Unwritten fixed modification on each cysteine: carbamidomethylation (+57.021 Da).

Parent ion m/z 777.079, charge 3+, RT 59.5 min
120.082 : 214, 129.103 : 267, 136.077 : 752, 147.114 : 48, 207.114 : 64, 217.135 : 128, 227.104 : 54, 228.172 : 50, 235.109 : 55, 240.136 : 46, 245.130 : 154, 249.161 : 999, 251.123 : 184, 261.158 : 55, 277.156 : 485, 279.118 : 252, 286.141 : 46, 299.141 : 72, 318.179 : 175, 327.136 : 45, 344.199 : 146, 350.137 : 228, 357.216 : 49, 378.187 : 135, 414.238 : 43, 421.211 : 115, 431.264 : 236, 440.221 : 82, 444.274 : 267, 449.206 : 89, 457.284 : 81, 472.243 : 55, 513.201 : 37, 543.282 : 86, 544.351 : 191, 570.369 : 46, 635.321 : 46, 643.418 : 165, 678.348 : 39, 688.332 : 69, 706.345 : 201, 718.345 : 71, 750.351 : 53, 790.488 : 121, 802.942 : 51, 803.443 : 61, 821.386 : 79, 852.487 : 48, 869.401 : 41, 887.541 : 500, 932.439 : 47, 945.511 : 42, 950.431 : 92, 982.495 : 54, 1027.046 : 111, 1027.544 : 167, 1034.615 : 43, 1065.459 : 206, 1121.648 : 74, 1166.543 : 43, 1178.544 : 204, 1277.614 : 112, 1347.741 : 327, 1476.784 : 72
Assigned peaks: 147.114 (y1) | 261.158 (y2) | 318.179 (y3) | 431.264 (y4) | 544.351 (y5) | 643.418 (y6) | 790.488 (y7) | 887.541 (y8) | 444.274 (y8++) | 1034.615 (y9) | 1121.648 (y10) | 1347.741 (y12) | 1476.784 (y13) | 802.942 (y14++) | 945.511 (y17++) | 1027.046 (y18++) | 277.156 (b2) | 440.221 (b3) | 982.495 (b8) | 129.103 (y1-H2O) | 414.238 (y4-NH3) | 1277.614 (b11-H2O) | 249.161 (a2) | 207.114 (internal YA-CO) | 217.135 (internal FP-CO) | 227.104 (internal EP) | 228.172 (internal VK) | 235.109 (internal YA) | 245.130 (internal FP) | 286.141 (internal ADV) | 299.141 (internal YY-CO) | 327.136 (internal YY) | 344.199 (internal PFV) | 350.137 (internal YAD) | 357.216 (internal VKE) | 449.206 (internal YADV) | 457.284 (internal PFVI) | 472.243 (internal DVKE) | 513.201 (internal YYAD) | 570.369 (internal PFVIL) | 120.082 (imm F) | 136.077 (imm Y) | 803.443 (y14++ M+1) | 1027.544 (y18++ M+1)
Candidate: IYYADVKEPESFPFVILGNK (prob. 99%)
PTMs: none
Theoretical neutral mass: 2328.2042 Da
Bonds covered: 15 of 19
Taxon: Homo sapiens
Observed mass: 2328.215 Da
Order not fixed by the main ion series: I1-Y2, A4-V6, P9-E10

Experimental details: Species: Homo sapiens. Tandem mass spectra were obtained by HCD.